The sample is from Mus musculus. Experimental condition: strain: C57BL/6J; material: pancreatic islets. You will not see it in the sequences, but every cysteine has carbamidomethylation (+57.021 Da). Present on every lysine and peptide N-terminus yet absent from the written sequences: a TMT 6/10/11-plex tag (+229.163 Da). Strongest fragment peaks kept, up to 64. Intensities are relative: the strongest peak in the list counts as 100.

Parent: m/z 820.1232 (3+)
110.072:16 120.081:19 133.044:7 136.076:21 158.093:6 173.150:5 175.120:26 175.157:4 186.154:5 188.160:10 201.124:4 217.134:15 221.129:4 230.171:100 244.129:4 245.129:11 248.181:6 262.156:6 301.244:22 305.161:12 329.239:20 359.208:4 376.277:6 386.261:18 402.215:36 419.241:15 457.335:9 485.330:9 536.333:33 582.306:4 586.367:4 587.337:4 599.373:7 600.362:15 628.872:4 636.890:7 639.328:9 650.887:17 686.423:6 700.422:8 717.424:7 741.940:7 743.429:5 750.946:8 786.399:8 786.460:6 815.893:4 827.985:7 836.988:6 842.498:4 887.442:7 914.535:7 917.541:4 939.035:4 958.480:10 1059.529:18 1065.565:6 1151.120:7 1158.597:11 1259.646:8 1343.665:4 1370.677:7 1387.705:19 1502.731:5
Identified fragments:
175.120 → y1
419.241 → y3
582.306 → y4
639.328 → y5
786.399 → y6
887.442 → y7
958.480 → y8
1059.529 → y9
1158.597 → y10
1259.646 → y11
1387.705 → y12
1502.731 → y13
1065.565 → y17 2+
329.239 → b1
386.261 → b2
485.330 → b3
599.373 → b4
536.333 → b6 2+
600.362 → b7 2+
650.887 → b8 2+
700.422 → b9 2+
750.946 → b10 2+
786.460 → b11 2+
836.988 → b12 2+
939.035 → b14 2+
158.093 → y1-NH3
305.161 → y2-NH3
402.215 → y3-NH3
1370.677 → y12-NH3
741.940 → b10-H2O 2+
827.985 → b12-H2O 2+
301.244 → a1
457.335 → a3
201.124 → int. TV
217.134 → int. PF-CO
245.129 → int. PF
587.337 → int. NKN[+0.9840]
120.081 → imm F
136.076 → imm Y
230.171 → cleaved tag
Candidates, best first:
- VGVNKN[+0.9840]QTVTATFGYPFR [98%]
Molecular formula: C107[13C]8H178N26[15N]2O31
Calculated mass: 2457.3422 Da
Error: +2.3 ppm
Protein: Synaptophysin-like protein 1 (Sypl1, O09117)
Protein positions: 67-84